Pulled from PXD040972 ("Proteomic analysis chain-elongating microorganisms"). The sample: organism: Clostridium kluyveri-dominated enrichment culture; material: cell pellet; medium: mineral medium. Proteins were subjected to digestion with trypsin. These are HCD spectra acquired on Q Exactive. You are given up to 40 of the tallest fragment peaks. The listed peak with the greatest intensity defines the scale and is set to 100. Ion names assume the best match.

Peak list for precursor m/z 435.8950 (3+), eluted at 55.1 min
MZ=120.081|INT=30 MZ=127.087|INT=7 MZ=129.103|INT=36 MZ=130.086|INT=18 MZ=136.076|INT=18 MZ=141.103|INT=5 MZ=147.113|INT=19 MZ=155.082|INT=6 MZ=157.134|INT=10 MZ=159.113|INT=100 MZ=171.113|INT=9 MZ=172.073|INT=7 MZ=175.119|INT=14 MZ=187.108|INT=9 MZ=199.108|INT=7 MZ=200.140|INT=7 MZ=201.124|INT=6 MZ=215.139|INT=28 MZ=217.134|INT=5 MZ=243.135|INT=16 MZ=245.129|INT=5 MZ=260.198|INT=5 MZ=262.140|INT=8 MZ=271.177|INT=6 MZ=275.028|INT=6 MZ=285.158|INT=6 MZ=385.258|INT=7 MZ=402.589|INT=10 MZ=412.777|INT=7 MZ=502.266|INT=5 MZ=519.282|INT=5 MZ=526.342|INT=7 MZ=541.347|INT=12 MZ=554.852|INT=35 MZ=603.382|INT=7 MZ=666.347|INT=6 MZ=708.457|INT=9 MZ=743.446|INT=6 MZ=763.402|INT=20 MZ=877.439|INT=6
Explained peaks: 147.113 [y1] | 262.140 [y2] | 519.282 [y4] | 666.347 [y5] | 763.402 [y6] | 877.439 [y7] | 187.108 [b2] | 129.103 [y1-H2O] | 130.086 [y1-NH3] | 159.113 [a2] | 215.139 [int LE-CO] | 217.134 [int PF-CO] | 243.135 [int LE] | 245.129 [int PF] | 502.266 [int PFKE] | 120.081 [immonium F]
Possible identities:
1) SVLENPFKEDK (confident, 99%)
PTMs: none
Formula: C58H92N14O20
Theoretical neutral mass: 1304.6612 Da
Precursor error: +1.5 ppm
Matched intensity: 59%
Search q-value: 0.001